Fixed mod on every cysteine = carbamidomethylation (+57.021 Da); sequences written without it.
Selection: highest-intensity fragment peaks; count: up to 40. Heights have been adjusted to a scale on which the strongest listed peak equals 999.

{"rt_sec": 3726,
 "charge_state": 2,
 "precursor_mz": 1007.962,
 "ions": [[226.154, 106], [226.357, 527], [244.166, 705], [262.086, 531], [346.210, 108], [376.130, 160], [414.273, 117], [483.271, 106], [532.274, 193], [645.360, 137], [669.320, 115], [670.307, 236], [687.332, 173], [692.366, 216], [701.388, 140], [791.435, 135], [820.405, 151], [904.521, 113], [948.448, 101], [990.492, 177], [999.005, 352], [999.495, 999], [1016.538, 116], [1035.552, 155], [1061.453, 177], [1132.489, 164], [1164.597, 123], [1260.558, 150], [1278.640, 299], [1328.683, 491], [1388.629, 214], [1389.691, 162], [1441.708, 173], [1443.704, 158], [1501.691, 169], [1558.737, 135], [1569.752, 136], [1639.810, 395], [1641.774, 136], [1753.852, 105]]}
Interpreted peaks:
244.166 y2
414.273 y4
692.366 y6
791.435 y7
904.521 y8
1035.552 y9
1164.597 y10
1278.640 y11
1441.708 y12
1639.810 y14
820.405 y14²⁺
1753.852 y15
262.086 b2
376.130 b3
226.154 y2-H2O
948.448 y16-H2O²⁺
Putative peptide: TCNPTYNEMLVYDGIPK, probability 90%
Modifications: only the fixed ones
Formula: C88H135N21O29S2
Monoisotopic mass: 2013.9176 Da
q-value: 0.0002
Protein: Phosphatidylinositol 4-phosphate 3-kinase C2 domain-containing subunit beta (PIK3C2B, O00750)
Protein positions: 1564-1580
Neutral mass: 2013.909 Da

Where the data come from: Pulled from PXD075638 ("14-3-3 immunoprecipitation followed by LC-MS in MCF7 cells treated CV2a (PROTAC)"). Organism(s): Homo sapiens. The sample: strain: MCF7; material: cells; extract: pan-14-3-3 immunoprecipitation. The protein sample was treated with trypsin for digestion. MS instrument: Orbitrap Exploris 480 | fragmentation: HCD.